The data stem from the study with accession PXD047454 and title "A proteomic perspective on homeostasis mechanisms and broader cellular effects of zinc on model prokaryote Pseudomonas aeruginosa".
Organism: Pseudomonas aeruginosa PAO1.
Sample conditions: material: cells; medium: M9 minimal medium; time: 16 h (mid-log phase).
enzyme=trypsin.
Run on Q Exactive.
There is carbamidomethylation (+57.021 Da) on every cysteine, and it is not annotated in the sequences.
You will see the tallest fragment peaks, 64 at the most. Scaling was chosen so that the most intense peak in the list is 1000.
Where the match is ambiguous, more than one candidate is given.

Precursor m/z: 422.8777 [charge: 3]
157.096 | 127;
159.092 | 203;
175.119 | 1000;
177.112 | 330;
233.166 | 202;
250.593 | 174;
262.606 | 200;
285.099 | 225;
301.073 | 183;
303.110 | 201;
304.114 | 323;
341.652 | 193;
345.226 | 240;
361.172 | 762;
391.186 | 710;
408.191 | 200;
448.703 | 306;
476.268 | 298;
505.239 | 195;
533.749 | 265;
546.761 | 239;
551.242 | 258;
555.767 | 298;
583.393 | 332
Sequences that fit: unassigned